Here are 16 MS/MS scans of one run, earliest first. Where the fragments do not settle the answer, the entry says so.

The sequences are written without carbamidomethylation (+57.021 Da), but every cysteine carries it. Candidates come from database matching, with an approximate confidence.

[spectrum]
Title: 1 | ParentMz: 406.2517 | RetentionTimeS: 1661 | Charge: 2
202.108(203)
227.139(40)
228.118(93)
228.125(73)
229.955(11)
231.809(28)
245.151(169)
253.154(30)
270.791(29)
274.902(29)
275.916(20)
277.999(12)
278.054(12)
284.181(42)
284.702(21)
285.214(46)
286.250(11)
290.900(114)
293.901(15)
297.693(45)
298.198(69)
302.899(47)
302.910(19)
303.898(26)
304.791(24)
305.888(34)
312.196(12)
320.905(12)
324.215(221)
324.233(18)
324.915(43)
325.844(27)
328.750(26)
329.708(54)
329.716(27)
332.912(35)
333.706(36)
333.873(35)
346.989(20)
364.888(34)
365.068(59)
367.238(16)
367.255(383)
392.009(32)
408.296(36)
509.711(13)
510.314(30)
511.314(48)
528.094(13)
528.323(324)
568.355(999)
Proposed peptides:
  ALVLGNPK (toss-up)
Assignments:
- 227.139: y2-NH3
- 528.323: y5
- 568.355: b6

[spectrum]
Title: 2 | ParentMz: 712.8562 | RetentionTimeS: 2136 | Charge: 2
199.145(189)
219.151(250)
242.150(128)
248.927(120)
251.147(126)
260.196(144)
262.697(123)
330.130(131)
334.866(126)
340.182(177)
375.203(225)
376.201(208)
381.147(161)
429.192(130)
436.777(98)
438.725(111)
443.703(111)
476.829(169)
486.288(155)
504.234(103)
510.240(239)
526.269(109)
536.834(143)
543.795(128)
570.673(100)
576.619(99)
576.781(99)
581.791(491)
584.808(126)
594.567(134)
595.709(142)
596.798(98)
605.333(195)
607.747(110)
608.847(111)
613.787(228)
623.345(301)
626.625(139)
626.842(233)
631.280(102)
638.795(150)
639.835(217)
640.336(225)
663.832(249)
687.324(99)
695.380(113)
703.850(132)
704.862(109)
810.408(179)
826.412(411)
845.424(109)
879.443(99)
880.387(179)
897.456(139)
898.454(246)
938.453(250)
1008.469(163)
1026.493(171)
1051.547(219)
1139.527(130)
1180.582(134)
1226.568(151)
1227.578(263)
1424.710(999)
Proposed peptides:
  VVAEEAWENHLK (near certain)
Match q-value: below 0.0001
Assignments:
- 199.145: b2
- 260.196: y2
- 613.787: y10^2+
- 631.280: b11-NH3^2+
- 640.336: y5
- 703.850: precursor-H2O^2+
- 826.412: y6
- 879.443: y7-H2O
- 897.456: y7
- 1008.469: y8-H2O
- 1026.493: y8
- 1226.568: y10
- 1424.710: precursor

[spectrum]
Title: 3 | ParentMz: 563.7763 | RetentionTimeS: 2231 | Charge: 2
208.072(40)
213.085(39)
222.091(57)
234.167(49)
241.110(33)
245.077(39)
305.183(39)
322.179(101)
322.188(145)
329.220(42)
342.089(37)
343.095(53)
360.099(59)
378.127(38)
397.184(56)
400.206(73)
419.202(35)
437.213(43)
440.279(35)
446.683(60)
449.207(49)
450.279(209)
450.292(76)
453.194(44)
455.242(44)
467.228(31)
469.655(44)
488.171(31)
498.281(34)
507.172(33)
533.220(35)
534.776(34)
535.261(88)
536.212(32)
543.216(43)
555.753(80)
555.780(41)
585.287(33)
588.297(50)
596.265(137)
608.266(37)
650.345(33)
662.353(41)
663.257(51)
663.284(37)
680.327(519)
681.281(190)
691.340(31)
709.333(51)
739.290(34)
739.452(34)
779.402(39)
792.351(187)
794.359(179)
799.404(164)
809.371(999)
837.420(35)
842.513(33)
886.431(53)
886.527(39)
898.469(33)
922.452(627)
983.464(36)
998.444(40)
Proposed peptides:
  GFLEDDFRK (near certain)
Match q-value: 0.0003
Assignments:
- 342.089: int(EDD-H2O)
- 360.099: int(EDD)
- 378.127: int(DDF)
- 419.202: int(DFR)
- 450.279: y3
- 535.261: y8^2+
- 680.327: y5
- 792.351: y6-NH3
- 809.371: y6
- 922.452: y7

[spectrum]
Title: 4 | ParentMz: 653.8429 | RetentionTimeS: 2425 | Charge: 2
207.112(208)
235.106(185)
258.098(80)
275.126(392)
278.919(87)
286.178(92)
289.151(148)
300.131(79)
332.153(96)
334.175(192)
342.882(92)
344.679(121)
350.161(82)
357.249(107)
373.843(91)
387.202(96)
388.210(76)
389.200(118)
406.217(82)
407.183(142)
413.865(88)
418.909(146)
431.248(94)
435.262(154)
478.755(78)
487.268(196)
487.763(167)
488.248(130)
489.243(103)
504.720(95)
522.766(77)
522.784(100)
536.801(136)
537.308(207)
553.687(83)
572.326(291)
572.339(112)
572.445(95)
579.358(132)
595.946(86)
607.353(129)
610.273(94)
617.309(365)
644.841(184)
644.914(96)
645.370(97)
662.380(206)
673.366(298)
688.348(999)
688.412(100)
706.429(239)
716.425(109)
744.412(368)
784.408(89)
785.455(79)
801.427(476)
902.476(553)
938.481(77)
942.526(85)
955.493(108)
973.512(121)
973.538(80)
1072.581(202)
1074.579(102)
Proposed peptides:
  FSVEQGITRNR (very likely)
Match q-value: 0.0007
Assignments:
- 207.112: a2
- 235.106: b2
- 334.175: b3
- 644.841: precursor-H2O^2+
- 955.493: y8-H2O
- 973.512: y8
- 1072.581: y9

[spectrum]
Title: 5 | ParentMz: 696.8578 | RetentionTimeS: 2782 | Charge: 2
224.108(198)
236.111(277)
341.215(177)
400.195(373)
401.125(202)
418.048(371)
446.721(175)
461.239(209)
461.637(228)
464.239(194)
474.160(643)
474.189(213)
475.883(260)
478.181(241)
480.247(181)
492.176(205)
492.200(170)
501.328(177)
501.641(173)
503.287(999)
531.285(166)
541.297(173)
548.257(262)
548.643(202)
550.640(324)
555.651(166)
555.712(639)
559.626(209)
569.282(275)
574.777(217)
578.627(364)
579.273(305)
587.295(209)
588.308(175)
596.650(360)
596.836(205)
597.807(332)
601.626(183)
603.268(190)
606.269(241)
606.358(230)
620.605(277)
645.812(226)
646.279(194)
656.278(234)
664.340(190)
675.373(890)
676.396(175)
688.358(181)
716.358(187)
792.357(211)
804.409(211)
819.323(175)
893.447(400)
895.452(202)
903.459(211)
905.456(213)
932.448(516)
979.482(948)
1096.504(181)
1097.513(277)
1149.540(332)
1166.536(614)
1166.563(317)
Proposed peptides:
  LLADSSMATSLQR (near certain)
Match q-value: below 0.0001
Assignments:
- 503.287: y4
- 548.257: y10^2+
- 569.282: b6-H2O
- 574.777: y11-H2O^2+
- 587.295: b6
- 675.373: y6
- 688.358: precursor-NH3^2+
- 893.447: y8
- 1149.540: y11-NH3
- 1166.536: y11

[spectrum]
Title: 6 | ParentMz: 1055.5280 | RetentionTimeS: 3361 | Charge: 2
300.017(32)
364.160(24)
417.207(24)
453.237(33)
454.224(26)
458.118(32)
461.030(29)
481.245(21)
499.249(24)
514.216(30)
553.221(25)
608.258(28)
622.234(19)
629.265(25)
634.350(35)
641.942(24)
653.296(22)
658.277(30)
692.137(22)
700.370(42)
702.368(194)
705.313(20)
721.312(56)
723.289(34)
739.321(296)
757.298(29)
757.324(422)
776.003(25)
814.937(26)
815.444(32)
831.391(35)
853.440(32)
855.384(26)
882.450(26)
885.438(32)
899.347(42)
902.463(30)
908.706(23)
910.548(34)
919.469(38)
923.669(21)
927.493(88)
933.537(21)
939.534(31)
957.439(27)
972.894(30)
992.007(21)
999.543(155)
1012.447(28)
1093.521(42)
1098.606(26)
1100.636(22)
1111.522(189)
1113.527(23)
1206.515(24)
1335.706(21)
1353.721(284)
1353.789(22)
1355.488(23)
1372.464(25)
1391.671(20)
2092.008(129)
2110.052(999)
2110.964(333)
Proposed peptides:
  EEPQSSVPSAVPSLPAGSGVSK (toss-up)
Assignments:
- 499.249: int(PQSSV)
- 553.221: b5-H2O
- 658.277: b6
- 702.368: y8
- 739.321: b7-H2O
- 757.324: b7
- 815.444: y9
- 999.543: y11
- 1012.447: b10
- 1093.521: b11-H2O
- 1098.606: y12
- 1111.522: b11
- 1335.706: y15-H2O
- 1353.721: y15
- 1391.671: b14-NH3
- 2110.052: precursor

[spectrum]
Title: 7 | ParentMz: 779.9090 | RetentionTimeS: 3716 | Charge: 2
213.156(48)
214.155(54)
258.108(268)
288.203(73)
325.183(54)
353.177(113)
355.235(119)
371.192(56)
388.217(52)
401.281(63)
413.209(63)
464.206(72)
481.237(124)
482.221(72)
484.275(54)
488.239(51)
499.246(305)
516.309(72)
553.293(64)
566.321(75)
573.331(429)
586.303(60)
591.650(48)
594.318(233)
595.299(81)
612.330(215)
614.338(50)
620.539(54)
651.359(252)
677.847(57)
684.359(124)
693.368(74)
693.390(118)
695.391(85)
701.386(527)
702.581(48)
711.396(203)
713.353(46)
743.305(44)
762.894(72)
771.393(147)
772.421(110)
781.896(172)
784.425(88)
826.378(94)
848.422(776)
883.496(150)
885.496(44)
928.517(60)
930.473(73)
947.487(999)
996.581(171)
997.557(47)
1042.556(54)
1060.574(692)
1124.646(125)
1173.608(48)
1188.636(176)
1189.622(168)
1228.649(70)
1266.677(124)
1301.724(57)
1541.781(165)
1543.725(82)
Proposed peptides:
  EQLQLVM[Oxidation]QGDLIR (near certain)
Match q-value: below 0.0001
Assignments:
- 213.156: int(LV)
- 258.108: b2
- 288.203: y2
- 353.177: b3-H2O
- 371.192: b3
- 401.281: y3
- 481.237: b4-H2O
- 482.221: b4-NH3
- 499.246: b4
- 516.309: y4
- 573.331: y5
- 586.303: y10-NH3^2+
- 594.318: b5-H2O
- 595.299: b5-NH3
- 612.330: b5
- 651.359: y11^2+
- 684.359: y6-NH3
- 693.390: b6-H2O
- 701.386: y6
- 711.396: b6
- 771.393: precursor-NH3^2+
- 784.425: y7-CH4SO
- 848.422: y7
- 883.496: y8-CH4SO
- 930.473: y8-NH3
- 947.487: y8
- 996.581: y9-CH4SO
- 1042.556: y9-H2O
- 1060.574: y9
- 1188.636: y10
- 1301.724: y11

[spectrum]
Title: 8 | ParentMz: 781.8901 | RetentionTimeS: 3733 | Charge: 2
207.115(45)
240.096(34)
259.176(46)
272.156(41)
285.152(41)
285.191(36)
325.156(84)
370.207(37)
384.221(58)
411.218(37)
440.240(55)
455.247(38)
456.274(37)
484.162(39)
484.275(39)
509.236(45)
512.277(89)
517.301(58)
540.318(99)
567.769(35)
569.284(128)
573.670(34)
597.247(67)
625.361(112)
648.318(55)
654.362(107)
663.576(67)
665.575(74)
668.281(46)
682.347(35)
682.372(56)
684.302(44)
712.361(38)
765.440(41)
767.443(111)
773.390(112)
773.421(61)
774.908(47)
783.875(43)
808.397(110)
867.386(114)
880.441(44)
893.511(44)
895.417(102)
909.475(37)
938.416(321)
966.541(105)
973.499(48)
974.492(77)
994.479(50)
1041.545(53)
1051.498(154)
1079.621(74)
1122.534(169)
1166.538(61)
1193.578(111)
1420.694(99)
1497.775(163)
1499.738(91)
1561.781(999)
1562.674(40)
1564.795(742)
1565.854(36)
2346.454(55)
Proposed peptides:
  [Gln->pyro-Glu]-QQDELAQLHASLAR (very likely)
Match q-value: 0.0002
Assignments:
- 240.096: b2
- 384.221: y7^2+
- 484.162: b4
- 517.301: y5
- 540.318: y10^2+
- 597.247: b5
- 654.362: y6
- 668.281: b6
- 767.443: y7
- 966.541: y9
- 1079.621: y10
Probably co-isolated: AAVQAALADDFDTVR (2+), giving b4 370.207, b6 512.277, b7 625.361, y8 938.416, y9 1051.498, y10 1122.534, y13 1420.694

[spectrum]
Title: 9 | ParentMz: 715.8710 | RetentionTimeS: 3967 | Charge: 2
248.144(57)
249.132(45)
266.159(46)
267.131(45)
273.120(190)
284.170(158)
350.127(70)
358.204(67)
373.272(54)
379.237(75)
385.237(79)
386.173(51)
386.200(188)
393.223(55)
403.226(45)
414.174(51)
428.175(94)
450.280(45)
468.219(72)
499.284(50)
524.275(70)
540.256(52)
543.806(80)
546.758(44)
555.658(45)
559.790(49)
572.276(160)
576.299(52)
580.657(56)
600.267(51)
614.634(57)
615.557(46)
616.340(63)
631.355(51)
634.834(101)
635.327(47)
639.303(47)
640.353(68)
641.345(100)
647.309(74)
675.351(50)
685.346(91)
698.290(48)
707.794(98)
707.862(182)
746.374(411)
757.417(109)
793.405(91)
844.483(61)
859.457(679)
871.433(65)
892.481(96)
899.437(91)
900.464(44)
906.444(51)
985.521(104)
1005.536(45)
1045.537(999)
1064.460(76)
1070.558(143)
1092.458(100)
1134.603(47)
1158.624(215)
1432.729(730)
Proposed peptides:
  SGQLWLDAYLHK (near certain)
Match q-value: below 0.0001
Assignments:
- 266.159: y2-H2O
- 273.120: b3
- 284.170: y2
- 358.204: a4
- 386.200: b4
- 572.276: b5
- 631.355: y5
- 634.834: y10-H2O^2+
- 635.327: y10-NH3^2+
- 746.374: y6
- 859.457: y7
- 871.433: b8
- 1045.537: y8
- 1158.624: y9

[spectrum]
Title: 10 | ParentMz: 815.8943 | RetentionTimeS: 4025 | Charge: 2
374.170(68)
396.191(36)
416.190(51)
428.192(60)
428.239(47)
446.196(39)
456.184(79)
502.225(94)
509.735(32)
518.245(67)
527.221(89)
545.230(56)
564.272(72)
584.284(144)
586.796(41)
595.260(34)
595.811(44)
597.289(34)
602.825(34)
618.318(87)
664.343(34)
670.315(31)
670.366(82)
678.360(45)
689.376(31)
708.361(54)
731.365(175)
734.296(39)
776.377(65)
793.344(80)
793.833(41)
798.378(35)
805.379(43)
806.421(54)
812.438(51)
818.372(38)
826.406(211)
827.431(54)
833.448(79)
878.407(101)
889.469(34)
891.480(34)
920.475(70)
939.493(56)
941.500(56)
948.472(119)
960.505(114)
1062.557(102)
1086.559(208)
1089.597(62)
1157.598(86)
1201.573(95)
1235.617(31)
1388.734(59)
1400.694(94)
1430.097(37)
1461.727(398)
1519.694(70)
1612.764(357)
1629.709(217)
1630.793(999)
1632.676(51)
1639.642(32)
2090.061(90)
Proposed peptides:
  ETGWAFLELHTNGR (very likely)
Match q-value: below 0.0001
Assignments:
- 456.184: b4-H2O
- 527.221: b5-H2O
- 545.230: b5
- 584.284: y5
- 805.379: b7
- 826.406: y7
- 939.493: y8
- 1086.559: y9
- 1157.598: y10
- 1400.694: y12

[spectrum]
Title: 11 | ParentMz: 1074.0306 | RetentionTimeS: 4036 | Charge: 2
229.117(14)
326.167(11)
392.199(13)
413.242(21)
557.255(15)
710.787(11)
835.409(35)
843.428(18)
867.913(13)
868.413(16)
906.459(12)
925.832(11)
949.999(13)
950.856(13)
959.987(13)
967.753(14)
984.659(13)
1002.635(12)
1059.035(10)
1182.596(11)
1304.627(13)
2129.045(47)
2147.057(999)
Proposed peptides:
  EVALEITSPEDKPEISFDK (toss-up)
Assignments:
- 229.117: b2
- 413.242: b4
- 835.409: y7
- 843.428: b8
- 867.913: y15^2+
- 868.413: y15^2+ isotope
- 959.987: y17^2+
- 1304.627: y11
- 2147.057: precursor

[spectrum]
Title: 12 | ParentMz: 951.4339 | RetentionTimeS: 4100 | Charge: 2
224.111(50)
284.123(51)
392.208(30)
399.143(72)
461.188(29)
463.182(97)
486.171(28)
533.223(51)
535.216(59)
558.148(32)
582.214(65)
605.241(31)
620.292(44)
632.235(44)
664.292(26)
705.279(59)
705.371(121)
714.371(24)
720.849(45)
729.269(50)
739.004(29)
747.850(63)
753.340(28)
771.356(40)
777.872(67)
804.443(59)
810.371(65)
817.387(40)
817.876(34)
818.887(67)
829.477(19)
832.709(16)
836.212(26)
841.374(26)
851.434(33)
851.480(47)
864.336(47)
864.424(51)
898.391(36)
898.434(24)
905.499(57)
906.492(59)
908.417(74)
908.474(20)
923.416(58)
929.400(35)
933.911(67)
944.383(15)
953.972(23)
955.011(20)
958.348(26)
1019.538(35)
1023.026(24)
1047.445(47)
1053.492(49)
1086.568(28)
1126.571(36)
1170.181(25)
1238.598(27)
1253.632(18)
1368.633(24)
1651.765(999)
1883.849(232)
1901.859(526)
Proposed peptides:
  SYPDADSFNTVAEITGSK (near certain)
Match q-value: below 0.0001
Assignments:
- 284.123: int(PDA)
- 392.208: y4
- 463.182: b4
- 705.371: y7
- 777.872: y15^2+
- 804.443: y8
- 817.387: y16-H2O^2+
- 817.876: y16-NH3^2+
- 905.499: y9
- 1019.538: y10
- 1253.632: y12
- 1651.765: y16
- 1901.859: precursor

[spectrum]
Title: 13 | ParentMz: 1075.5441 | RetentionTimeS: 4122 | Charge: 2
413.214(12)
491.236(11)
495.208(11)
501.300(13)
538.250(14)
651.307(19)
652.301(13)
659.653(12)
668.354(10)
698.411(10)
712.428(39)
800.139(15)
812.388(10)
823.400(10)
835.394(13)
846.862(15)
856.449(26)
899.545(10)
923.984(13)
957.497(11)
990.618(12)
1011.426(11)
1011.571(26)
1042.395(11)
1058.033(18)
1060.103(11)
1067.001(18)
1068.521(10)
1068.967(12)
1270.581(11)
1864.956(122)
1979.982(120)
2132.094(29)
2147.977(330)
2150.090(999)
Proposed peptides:
  VADPGPGGTSGTAAALDGIGGALPK (toss-up)
Assignments:
- 651.307: b8
- 712.428: y8
- 923.984: y22-H2O^2+
- 1011.571: y11
- 1864.956: y22
- 1979.982: y23
- 2150.090: precursor

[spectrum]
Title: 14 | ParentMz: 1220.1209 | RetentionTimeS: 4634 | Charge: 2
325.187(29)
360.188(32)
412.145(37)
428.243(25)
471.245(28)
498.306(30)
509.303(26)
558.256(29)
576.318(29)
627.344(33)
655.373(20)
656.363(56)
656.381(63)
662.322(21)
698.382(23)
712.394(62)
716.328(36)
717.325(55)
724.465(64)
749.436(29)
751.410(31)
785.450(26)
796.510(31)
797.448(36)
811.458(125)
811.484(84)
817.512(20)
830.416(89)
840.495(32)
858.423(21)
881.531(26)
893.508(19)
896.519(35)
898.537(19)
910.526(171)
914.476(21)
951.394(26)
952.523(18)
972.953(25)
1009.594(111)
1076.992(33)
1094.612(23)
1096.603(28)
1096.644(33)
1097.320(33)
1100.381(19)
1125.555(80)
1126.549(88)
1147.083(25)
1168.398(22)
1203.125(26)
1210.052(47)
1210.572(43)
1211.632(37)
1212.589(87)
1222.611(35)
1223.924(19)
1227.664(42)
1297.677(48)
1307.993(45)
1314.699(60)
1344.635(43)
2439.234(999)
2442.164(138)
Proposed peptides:
  IAALQSAGVVVSMSPAQLGTTM[Oxidation]YK (very likely)
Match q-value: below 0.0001
Assignments:
- 558.256: y4
- 655.373: b7
- 712.394: b8
- 716.328: y6
- 811.458: b9
- 893.508: b10-NH3
- 910.526: b10
- 1009.594: b11
- 1096.644: b12
- 1125.555: y10
- 1126.549: y10 isotope
- 1211.632: precursor-NH3^2+
- 1212.589: y11
- 1227.664: b13
- 1297.677: b14-NH3
- 1314.699: b14
- 2439.234: precursor

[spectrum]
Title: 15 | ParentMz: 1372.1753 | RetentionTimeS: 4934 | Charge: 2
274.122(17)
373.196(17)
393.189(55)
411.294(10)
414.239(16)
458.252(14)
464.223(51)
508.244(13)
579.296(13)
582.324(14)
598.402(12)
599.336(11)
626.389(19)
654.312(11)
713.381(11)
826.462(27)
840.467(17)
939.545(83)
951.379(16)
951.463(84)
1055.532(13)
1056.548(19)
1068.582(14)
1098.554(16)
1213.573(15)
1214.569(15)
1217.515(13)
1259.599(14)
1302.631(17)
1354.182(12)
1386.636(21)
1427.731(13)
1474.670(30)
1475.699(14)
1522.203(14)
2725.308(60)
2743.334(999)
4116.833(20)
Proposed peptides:
  LIAVDISQVETTSSSNFPNYIAAM[Oxidation]R (very likely)
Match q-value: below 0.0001
Assignments:
- 393.189: y3
- 464.223: y4
- 840.467: b8
- 939.545: b9
- 951.463: y8
- 1068.582: b10
- 1214.569: y22-H2O^2+
- 1386.636: y12
- 1427.731: b14-NH3
- 2743.334: precursor

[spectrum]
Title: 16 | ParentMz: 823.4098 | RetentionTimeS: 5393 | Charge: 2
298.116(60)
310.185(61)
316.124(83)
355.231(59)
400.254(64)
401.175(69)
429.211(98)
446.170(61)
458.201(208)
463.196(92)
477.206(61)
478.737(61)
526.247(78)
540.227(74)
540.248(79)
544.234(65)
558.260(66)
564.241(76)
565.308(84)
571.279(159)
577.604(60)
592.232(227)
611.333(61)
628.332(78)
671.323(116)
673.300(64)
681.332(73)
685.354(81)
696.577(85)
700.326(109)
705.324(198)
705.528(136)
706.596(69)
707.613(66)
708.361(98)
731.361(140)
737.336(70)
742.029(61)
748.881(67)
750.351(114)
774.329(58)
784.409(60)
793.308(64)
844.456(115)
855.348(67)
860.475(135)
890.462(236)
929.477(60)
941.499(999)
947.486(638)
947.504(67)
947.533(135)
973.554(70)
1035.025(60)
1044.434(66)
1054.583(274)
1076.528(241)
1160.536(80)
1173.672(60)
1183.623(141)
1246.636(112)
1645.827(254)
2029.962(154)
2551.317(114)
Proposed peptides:
  FEWELPLDEALQR (near certain)
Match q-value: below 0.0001
Assignments:
- 429.211: int(WEL)
- 463.196: b3
- 526.247: int(PLDEA)
- 564.241: a4
- 592.232: b4
- 685.354: y11^2+
- 705.324: b5
- 731.361: y6
- 844.456: y7
- 941.499: y8
- 1054.583: y9
- 1183.623: y10
Probably co-isolated: DVWGIEGPIDAAFTR (2+), giving b4 458.201, y5 565.308, b6 700.326, y8 890.462, y9 947.486, y10 1076.528, y12 1246.636

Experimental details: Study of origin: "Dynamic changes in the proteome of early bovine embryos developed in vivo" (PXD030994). The sample originates from Bos taurus. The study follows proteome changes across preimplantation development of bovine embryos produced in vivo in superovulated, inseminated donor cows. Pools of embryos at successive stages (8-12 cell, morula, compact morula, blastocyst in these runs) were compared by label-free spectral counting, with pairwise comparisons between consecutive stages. Recorded for this sample: strain: Holstein (donor dams); material: pooled embryos; setting: developed in vivo; time: blastocyst. Protease for the digest: trypsin. Acquisition was done on timsTOF Pro.